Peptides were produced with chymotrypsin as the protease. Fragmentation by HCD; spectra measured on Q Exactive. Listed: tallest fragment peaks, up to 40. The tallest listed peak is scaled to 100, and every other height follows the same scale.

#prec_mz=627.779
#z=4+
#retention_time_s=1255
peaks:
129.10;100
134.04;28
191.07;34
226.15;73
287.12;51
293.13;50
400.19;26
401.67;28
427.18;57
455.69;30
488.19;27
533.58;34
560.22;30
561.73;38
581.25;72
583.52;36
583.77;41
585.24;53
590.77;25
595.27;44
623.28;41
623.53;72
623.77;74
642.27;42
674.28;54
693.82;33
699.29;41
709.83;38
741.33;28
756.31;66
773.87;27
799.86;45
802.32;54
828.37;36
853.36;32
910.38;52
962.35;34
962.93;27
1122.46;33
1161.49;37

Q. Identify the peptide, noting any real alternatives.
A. RNEC(cam)NQC(cam)KAPKPDGPGGGPGGSHM - near certain, 99%

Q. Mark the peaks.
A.
- 226.15: PK internal
- 287.12: y2
- 293.13: y6^2
- 400.19: b3
- 401.67: b6^2
- 427.18: y10^2
- 455.69: y11^2
- 488.19: y5
- 533.58: b13^3
- 560.22: b4
- 561.73: y13^2
- 581.25: b9^2
- 585.24: y6
- 623.28: parent-H2O^4
- 623.53: parent-NH3^4
- 623.77: parent-NH3^4+i
- 693.82: b11^2
- 699.29: y8
- 709.83: y16^2
- 741.33: b22^3
- 756.31: y9
- 773.87: y17^2
- 799.86: b13^2
- 802.32: b6
- 828.37: b14^2
- 853.36: y10
- 910.38: y11
- 962.35: b7
- 1122.46: y13
- 1161.49: b9

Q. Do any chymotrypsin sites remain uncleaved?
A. The peptide contains none.

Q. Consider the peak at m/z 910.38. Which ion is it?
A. The peak at m/z 910.38 belongs to y11, i.e. the last 11 residues (GPGGGPGGSHM), charge 1+.

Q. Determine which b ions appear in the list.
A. b3, b4, b6, b7, b9, b11, b13, b14 and b22.